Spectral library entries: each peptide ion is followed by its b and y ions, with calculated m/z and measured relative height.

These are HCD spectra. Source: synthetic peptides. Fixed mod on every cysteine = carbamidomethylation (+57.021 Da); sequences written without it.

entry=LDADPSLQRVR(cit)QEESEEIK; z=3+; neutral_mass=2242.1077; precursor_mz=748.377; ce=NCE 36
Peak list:
147.113 [0.54] [y1]
229.118 [0.39] [b2]
260.197 [0.38] [y2]
300.155 [0.05] [b3]
415.182 [0.10] [b4]
548.293 [0.05] [b10^2]
605.314 [0.12] [y5]
712.351 [0.05] [b7]
755.386 [0.03] [b13^2]
863.399 [0.05] [y7]
914.974 [1.00] [y15^2]
927.945 [0.19] [b16^2]
992.466 [0.86] [b17^2]
1008.006 [0.14] [y17^2]
1049.008 [0.13] [b18^2]
1065.519 [0.09] [y18^2]
$$$$

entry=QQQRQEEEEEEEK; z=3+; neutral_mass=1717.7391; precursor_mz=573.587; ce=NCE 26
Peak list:
147.113 [0.19] [y1]
257.124 [0.19] [b2]
271.146 [0.08] [b4^2]
276.155 [0.43] [y2]
332.145 [0.01] [y5^2]
335.175 [0.05] [b5^2]
396.667 [0.04] [y6^2]
399.696 [0.09] [b6^2]
405.198 [0.16] [y3]
461.188 [0.05] [y7^2]
464.218 [0.05] [b7^2]
528.739 [0.05] [b8^2]
534.241 [0.36] [y4]
541.284 [0.17] [b4]
589.738 [0.02] [y9^2]
593.260 [0.04] [b9^2]
657.781 [0.09] [b10^2]
663.283 [0.58] [y5]
667.789 [0.71] [y10^2]
722.303 [0.06] [b11^2]
731.818 [1.00] [y11^2]
786.824 [0.07] [b12^2]
792.326 [0.87] [y6]
795.848 [0.24] [y12^2]
921.368 [0.53] [y7]
1050.411 [0.16] [y8]
1178.469 [0.04] [y9]
$$$$

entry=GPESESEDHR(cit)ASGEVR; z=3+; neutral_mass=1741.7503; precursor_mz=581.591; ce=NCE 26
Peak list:
155.081 [0.50] [b2]
175.119 [0.02] [y1]
274.187 [0.16] [y2]
284.124 [0.33] [b3]
371.156 [0.09] [b4]
388.206 [0.02] [y7^2]
456.736 [0.08] [y8^2]
460.251 [0.05] [y4]
484.683 [0.02] [b9^2]
500.199 [0.06] [b5]
514.249 [0.08] [y9^2]
547.283 [0.15] [y5]
578.771 [0.07] [y10^2]
587.231 [0.02] [b6]
598.744 [0.03] [b11^2]
618.321 [0.23] [y6]
622.287 [0.46] [y11^2]
686.808 [0.29] [y12^2]
730.324 [1.00] [y13^2]
735.292 [0.02] [b14^2]
775.406 [0.04] [y7]
794.845 [0.60] [y14^2]
831.300 [0.02] [b8]
912.465 [0.01] [y8]
$$$$

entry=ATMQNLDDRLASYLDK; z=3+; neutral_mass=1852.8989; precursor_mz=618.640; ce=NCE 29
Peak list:
147.113 [0.11] [y1]
173.092 [0.26] [b2]
262.140 [0.14] [y2]
375.224 [0.05] [y3]
432.191 [0.02] [b4]
483.274 [0.05] [y8^2]
538.287 [0.04] [y4]
540.788 [0.28] [y9^2]
598.301 [0.17] [y10^2]
625.319 [0.07] [y5]
654.843 [0.18] [y11^2]
696.356 [0.05] [y6]
711.865 [0.80] [y12^2]
775.894 [0.81] [y13^2]
809.440 [0.02] [y7]
841.414 [1.00] [y14^2]
891.938 [0.11] [y15^2]
965.541 [0.03] [y8]
1080.568 [0.03] [y9]
1195.595 [0.01] [y10]
1422.722 [0.02] [y12]
$$$$

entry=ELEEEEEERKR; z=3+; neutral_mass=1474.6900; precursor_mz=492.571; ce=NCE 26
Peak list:
175.119 [0.04] [y1]
230.161 [0.01] [y3^2]
243.134 [0.05] [b2]
294.682 [0.03] [y4^2]
359.204 [0.05] [y5^2]
423.725 [0.20] [y6^2]
488.246 [0.45] [y7^2]
552.768 [0.79] [y8^2]
617.289 [1.00] [y9^2]
673.831 [0.06] [y10^2]
$$$$

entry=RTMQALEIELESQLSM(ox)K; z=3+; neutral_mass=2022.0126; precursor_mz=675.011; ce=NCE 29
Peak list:
147.113 [0.05] [y1]
259.131 [0.01] [b4^2]
294.148 [0.10] [y2]
294.650 [0.08] [b5^2]
351.192 [0.07] [b6^2]
355.181 [0.02] [y6^2]
381.180 [0.28] [y3]
389.197 [0.01] [b3]
415.713 [0.18] [b7^2]
472.255 [0.14] [b8^2]
476.244 [0.05] [y8^2]
494.264 [0.15] [y4]
517.255 [0.09] [b4]
536.776 [0.16] [b9^2]
588.292 [0.34] [b5]
593.318 [0.05] [b10^2]
622.323 [0.08] [y5]
657.840 [0.04] [b11^2]
701.376 [0.32] [b6]
709.355 [0.43] [y6]
765.385 [0.01] [b13^2]
821.927 [0.03] [b14^2]
830.419 [1.00] [b7]
838.398 [0.40] [y7]
943.503 [0.31] [b8]
951.482 [0.32] [y8]
1072.546 [0.48] [b9]
1080.524 [0.22] [y9]
1185.630 [0.07] [b10]
1193.608 [0.06] [y10]
1314.672 [0.03] [b11]
1322.651 [0.03] [y11]
$$$$

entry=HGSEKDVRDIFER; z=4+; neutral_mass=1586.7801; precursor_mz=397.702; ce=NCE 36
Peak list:
175.119 [0.46] [y1]
195.088 [0.60] [b2]
226.119 [0.05] [y3^2]
282.120 [0.28] [b3]
303.823 [0.01] [b8^3]
304.162 [0.19] [y2]
327.646 [0.04] [b6^2]
342.165 [0.05] [b9^3]
411.162 [0.13] [b4]
418.225 [0.08] [y6^2]
451.230 [0.26] [y3]
455.230 [0.01] [b8^2]
467.759 [1.00] [y7^2]
512.744 [0.08] [b9^2]
525.272 [0.43] [y8^2]
539.257 [0.02] [b5]
564.314 [0.16] [y4]
589.320 [0.04] [y9^2]
653.841 [0.01] [y10^2]
654.284 [0.01] [b6]
679.341 [0.15] [y5]
$$$$